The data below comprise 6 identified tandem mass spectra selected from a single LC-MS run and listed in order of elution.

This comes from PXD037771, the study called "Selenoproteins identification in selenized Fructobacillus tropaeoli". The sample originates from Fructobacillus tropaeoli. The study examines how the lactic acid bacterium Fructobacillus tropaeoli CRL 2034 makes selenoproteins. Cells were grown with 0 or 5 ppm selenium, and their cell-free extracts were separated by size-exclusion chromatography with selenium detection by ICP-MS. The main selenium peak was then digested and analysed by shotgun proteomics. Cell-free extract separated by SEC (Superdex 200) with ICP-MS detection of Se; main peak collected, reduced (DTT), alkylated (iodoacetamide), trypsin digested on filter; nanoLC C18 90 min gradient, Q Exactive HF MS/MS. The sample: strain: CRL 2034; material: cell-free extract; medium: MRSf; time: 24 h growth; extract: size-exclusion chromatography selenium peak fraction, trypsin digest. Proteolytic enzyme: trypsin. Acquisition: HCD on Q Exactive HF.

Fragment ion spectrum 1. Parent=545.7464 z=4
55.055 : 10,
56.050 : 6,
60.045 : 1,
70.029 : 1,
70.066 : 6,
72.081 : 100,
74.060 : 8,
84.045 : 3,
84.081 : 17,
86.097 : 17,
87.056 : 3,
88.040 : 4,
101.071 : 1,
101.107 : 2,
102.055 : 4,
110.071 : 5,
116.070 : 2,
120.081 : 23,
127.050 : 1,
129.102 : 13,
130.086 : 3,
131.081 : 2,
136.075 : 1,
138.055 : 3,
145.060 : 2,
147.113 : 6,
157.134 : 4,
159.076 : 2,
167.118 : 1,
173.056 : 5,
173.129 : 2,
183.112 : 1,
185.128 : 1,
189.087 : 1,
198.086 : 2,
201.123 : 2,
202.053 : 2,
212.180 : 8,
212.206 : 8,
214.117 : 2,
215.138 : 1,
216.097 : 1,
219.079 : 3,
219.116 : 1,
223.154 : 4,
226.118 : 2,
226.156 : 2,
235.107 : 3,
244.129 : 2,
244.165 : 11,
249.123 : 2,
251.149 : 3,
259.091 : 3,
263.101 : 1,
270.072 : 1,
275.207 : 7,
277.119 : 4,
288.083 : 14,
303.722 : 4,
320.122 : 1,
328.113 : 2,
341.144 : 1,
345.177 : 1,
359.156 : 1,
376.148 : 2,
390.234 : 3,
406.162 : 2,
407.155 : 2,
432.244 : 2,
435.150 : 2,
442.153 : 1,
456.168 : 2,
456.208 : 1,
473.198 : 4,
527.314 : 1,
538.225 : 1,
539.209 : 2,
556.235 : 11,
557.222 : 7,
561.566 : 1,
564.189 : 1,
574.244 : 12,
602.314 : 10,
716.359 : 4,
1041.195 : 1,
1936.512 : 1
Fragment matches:
- 72.081: Imm-V
- 120.081: Imm-F
- 84.081: Imm-K-NH3
- 288.083: int DGD
- 129.102: y1-H2O
- 574.244: b5
- 556.235: b5-H2O
- 602.314: y5
- 74.060: y1²⁺
- 275.207: y2
- 557.222: b5-NH3
- 147.113: y1
- 70.066: Imm-P
- 173.056: int DG
- 277.119: int FE
- 716.359: y6
- 88.040: Imm-D
- 473.198: b4
- 102.055: Imm-E
- 390.234: y3
- 235.107: int DF-CO
- 87.056: Imm-N
- 130.086: y1-NH3
- 84.045: Imm-E-H2O
- 259.091: int EE
- 328.113: int PDD
- 249.123: int FE-CO
- 244.129: b2
- 406.162: int FEE
- 226.118: b2-H2O
- 101.107: a1
- 435.150: int DGDF
- 214.117: int VN
- 456.168: b4-NH3
- 173.129: int TV-CO
- 198.086: int NT-H2O
- 201.123: int TV
- 145.060: int DG-CO
- 456.208: y16⁴⁺
- 263.101: int DF
- 341.144: b3-H2O
- 320.122: int GDF
- 183.112: int TV-H2O
- 216.097: int NT
- 359.156: b3
Match: KDDNTVDGDFEEVNPDDKK (almost certain)
Cleavages seen: 9 of 18
Order not fixed by the main ion series: K1-D2, V6-V13, P15-D16

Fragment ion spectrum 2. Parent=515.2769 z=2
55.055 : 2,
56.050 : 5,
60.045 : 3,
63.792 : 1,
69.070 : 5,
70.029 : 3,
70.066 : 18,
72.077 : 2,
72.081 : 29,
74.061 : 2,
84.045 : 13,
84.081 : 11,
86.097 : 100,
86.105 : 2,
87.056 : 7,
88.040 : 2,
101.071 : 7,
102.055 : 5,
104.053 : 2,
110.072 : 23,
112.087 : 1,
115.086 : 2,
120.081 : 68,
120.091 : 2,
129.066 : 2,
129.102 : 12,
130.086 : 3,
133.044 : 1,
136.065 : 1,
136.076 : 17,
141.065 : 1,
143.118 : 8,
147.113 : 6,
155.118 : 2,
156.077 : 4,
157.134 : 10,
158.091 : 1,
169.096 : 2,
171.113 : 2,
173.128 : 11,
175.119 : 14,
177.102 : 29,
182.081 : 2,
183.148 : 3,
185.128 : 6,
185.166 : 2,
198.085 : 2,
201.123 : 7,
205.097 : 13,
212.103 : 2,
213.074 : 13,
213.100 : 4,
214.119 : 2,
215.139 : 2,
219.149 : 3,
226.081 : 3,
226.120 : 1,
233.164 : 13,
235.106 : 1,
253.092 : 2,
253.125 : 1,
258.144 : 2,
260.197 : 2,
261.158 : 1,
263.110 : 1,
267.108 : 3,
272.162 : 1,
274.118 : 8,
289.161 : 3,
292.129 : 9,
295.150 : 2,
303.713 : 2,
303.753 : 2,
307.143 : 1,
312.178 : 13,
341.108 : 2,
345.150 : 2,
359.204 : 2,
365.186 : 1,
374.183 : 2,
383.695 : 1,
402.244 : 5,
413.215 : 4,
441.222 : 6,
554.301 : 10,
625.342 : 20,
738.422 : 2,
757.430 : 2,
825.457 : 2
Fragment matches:
- 86.097: Imm-L/I
- 120.081: Imm-F
- 177.102: a2
- 110.072: Imm-H
- 625.342: y5
- 175.119: y1
- 84.045: Imm-E-H2O
- 312.178: y2
- 205.097: b2
- 173.128: int SI-CO
- 554.301: y4
- 157.134: int IA-CO
- 292.129: b3
- 274.118: b3-H2O
- 201.123: int SI
- 441.222: y3
- 185.128: int IA
- 102.055: Imm-E
- 267.108: int EH
- 60.045: Imm-S
- 825.457: y7
- 738.422: y6
- 295.150: y2-NH3
- 235.106: int FS
- 272.162: int SIA
- 112.087: Imm-R-NH3
- 158.091: y1-NH3
Match: GFSIALEHR (almost certain)
Cleavages seen: 7 of 8
Order not fixed by the main ion series: G1-F2

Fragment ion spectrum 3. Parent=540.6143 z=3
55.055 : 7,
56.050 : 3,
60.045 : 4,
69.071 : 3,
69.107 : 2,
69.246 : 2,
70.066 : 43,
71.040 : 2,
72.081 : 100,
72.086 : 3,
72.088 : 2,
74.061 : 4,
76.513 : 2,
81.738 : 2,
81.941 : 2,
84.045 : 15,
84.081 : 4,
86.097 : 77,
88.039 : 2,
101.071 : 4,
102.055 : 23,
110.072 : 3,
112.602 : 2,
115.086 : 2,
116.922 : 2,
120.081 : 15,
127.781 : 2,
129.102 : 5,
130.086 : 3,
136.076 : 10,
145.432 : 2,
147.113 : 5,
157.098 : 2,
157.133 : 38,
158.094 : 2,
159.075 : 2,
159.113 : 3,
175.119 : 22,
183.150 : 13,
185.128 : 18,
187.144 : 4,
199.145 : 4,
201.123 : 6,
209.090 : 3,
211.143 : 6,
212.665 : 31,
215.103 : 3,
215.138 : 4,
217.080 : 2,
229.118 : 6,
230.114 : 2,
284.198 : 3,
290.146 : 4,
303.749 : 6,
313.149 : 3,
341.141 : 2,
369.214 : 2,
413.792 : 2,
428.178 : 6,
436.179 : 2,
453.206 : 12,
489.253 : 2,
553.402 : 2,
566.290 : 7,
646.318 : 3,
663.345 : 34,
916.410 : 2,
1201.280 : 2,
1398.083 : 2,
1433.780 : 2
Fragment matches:
- 72.081: Imm-V
- 86.097: Imm-L/I
- 70.066: Imm-P
- 157.133: a2
- 663.345: y5
- 102.055: Imm-E
- 175.119: y1
- 185.128: b2
- 84.045: Imm-E-H2O
- 183.150: int PL-CO
- 453.206: y3
- 136.076: Imm-Y
- 566.290: y4
- 229.118: int VE
- 211.143: int PL
- 201.123: int VE-CO
- 290.146: y2
- 60.045: Imm-S
- 199.145: int VV
- 215.103: int VD
- 284.198: b3
- 646.318: y5-NH3
- 436.179: y3-NH3
- 88.039: Imm-D
- 158.094: y1-NH3
Match: AIVDGSSVVEPLYDR (almost certain)
Cleavages seen: 7 of 14
Order not fixed by the main ion series: A1-I2, D4-E10

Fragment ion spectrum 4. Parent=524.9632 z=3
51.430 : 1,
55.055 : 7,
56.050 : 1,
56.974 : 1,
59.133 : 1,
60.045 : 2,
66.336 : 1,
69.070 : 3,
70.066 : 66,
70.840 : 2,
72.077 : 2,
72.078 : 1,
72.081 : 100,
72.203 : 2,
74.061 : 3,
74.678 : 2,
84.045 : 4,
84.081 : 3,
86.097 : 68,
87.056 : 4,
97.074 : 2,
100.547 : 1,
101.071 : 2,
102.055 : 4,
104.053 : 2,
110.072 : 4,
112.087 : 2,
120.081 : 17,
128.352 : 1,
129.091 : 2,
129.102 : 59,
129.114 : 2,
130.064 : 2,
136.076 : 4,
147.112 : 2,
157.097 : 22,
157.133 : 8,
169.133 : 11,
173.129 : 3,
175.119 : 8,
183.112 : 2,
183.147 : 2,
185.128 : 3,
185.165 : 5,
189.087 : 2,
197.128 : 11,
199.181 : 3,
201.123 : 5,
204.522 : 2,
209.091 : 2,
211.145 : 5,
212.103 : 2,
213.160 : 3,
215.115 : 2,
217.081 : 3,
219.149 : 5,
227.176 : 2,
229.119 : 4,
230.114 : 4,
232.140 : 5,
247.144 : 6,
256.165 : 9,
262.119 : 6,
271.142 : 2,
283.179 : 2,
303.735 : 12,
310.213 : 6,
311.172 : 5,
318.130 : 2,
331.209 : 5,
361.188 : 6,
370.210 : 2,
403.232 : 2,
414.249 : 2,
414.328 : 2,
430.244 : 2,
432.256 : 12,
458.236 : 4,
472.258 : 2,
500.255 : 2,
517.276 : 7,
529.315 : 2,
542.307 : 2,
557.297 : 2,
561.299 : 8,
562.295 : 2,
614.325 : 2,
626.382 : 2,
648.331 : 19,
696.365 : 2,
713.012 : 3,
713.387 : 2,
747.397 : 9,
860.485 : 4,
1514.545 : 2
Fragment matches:
- 72.081: Imm-V
- 86.097: Imm-L/I
- 70.066: Imm-P
- 129.102: a2
- 157.097: b2
- 648.331: y6
- 120.081: Imm-F
- 432.256: y4
- 169.133: int PV-CO
- 197.128: int PV
- 747.397: y7
- 256.165: b3
- 561.299: y5
- 175.119: y1
- 517.276: b5
- 310.213: int PVI
- 247.144: int VF
- 361.188: int VFN
- 262.119: int FN
- 201.123: int TV
- 311.172: int NPV
- 185.165: int VI-CO
- 219.149: int VF-CO
- 331.209: y3
- 232.140: y2
- 102.055: Imm-E
- 84.045: Imm-E-H2O
- 87.056: Imm-N
- 860.485: y8
- 458.236: int VFNP
- 213.160: int VI
- 217.081: int SE
- 173.129: int TV-CO
- 74.061: Imm-T
- 183.112: int TV-H2O
- 212.103: int NP
- 403.232: b4
- 112.087: Imm-R-NH3
- 318.130: int SET
- 129.114: Imm-R
- 414.249: y4-H2O
- 189.087: int SE-CO
- 500.255: b5-NH3
- 696.365: b7-NH3
- 60.045: Imm-S
- 215.115: y2-NH3
- 614.325: b6
Match: GVVFNPVIVSETVGR (almost certain)
Cleavages seen: 13 of 14
Order not fixed by the main ion series: G1-V2

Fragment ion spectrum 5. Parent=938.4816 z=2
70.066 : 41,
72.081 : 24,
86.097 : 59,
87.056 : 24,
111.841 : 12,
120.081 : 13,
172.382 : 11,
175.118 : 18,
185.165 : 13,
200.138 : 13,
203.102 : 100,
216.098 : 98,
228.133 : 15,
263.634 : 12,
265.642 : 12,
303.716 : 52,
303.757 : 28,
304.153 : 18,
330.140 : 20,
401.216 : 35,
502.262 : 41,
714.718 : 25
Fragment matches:
- 216.098: b2
- 86.097: Imm-L/I
- 502.262: y4
- 70.066: Imm-P
- 401.216: y3
- 87.056: a1
- 330.140: b3
- 175.118: y1
- 228.133: int NI
- 200.138: int NI-CO
Match: NTNIDGLISTMTITPER (highly likely)
Cleavages seen: 5 of 16
Order not fixed by the main ion series: N1-T2, I4-I13, P15-E16

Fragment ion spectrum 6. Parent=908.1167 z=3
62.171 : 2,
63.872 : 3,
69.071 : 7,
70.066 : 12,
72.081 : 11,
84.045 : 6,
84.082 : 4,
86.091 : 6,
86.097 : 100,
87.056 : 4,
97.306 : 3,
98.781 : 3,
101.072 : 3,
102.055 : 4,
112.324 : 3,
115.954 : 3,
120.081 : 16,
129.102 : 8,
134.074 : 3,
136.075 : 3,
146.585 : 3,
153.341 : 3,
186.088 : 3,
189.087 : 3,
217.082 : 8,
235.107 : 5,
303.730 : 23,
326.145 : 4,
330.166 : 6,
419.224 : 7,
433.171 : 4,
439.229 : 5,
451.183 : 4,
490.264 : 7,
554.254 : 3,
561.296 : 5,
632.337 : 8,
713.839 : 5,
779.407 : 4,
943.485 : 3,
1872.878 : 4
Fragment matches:
- 86.097: Imm-L/I
- 120.081: Imm-F
- 70.066: Imm-P
- 129.102: y1-H2O
- 217.082: int SE
- 632.337: y7
- 419.224: y4
- 490.264: y5
- 84.045: Imm-E-H2O
- 330.166: int SEI
- 235.107: b2
- 439.229: int PNNI
- 561.296: y6
- 433.171: b4-H2O
- 87.056: Imm-N
- 326.145: int PNN
- 451.183: b4
- 779.407: y8
- 102.055: Imm-E
- 84.082: Imm-K-NH3
- 1872.878: b17
- 189.087: int SE-CO
- 186.088: int AN
- 101.072: Imm-Q
Match: FSSEIQDPNNISEIIANAFAAANGTK (highly likely)
Cleavages seen: 8 of 25
Order not fixed by the main ion series: F1-S2, S3-E4, I5-N17, N23-K26